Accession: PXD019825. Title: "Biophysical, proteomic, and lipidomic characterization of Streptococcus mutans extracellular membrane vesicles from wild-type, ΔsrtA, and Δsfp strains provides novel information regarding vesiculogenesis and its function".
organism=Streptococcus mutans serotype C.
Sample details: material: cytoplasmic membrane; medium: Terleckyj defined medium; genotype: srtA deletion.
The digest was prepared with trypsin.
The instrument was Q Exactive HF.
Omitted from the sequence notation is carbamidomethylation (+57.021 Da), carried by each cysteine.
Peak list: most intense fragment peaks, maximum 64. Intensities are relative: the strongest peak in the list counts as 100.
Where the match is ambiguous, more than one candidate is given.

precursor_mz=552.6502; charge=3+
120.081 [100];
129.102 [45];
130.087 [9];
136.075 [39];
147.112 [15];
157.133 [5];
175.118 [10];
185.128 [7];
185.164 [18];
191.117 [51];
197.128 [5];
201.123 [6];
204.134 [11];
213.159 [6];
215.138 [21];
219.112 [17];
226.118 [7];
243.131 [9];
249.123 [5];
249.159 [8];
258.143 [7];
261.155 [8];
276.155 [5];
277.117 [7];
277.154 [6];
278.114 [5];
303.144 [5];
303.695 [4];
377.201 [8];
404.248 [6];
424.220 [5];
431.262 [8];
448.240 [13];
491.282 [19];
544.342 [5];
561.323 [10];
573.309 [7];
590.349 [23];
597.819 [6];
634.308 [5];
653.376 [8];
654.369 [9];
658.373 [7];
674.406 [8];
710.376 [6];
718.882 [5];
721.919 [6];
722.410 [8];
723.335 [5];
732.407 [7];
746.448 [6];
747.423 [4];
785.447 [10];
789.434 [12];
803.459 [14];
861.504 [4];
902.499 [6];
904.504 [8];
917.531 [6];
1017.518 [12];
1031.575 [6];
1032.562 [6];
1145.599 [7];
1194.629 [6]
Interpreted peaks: imm(F) (120.08); y1-H2O (129.10); imm(Y) (136.08); y6 (590.35); y5 (491.28); y1 (147.11); y9 (803.46); y2 (204.13); y9-H2O (785.45); y1-NH3 (130.09); y10 (904.50); internal VTG (258.14); y4 (404.25); internal YIF (424.22)
Best hit: TKYIFVTGGVVSSIGK 99%
Modified residues: none
Calculated mass: 1654.9294 Da
Precursor mass error: -0.4 ppm
Intensity explained: 43%
Taxon: Streptococcus mutans
Neutral mass: 1654.929 Da
Order taken from the database: T1-V6, G8-V10, S13-I14
Likely also present: AFEIYNKDLLATEK (3+, m/z 552.29): b2 (219.11); y2 (276.16); y3 (377.20); y4 (448.24); y5 (561.32); y6 (674.41); y7 (789.43); y8 (917.53); y9 (1031.58); y10 (1194.63)